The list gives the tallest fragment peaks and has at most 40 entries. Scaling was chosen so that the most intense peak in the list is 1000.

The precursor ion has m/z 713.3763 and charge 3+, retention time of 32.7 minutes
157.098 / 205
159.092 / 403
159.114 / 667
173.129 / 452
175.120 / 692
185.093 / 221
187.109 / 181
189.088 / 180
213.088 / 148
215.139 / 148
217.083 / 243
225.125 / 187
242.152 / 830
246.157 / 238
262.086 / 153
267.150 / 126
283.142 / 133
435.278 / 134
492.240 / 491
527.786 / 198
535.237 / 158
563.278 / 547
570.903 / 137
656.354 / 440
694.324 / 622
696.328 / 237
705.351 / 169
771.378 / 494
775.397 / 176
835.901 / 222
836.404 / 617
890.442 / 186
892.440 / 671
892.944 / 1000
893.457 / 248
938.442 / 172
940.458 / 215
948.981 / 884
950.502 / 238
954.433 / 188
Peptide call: LQLLEDDKENRYWIFR
Confidence: near certain, 99%
Close rivals: none close
Formula: C98H148N26O28
Theoretical neutral mass: 2137.0956 Da
Mass error: +5.3 ppm
Bond coverage: 8 of 15
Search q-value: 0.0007
Source protein: Poly [ADP-ribose] polymerase 1 (PARP1, P09874)
Fragment assignments: 892.94 [y13^2 M+1], 948.98 [y14^2], 242.15 [b2], 175.12 [y1], 892.44 [y13^2], 771.38 [y11^2], 656.35 [y9^2], 159.09 [Imm-W], 835.90 [y12^2], 940.46 [y14-NH3^2], 527.79 [y7^2], 225.13 [b2-NH3], 705.35 [y10-NH3^2], 435.28 [y3]

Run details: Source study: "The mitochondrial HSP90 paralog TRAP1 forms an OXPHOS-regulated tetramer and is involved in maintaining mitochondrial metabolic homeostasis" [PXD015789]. The sample comes from Homo sapiens. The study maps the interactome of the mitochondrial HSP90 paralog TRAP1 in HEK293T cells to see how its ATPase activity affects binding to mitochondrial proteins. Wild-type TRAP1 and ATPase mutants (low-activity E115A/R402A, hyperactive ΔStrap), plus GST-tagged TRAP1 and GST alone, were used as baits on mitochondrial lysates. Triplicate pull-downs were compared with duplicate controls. Sample details: strain: HEK293T; material: mitochondrial lysate pull-down; treatment: bait: TRAP1 E115A/R402A (low ATPase). Proteolysis: trypsin. Fragmentation: HCD; instrument: Q Exactive.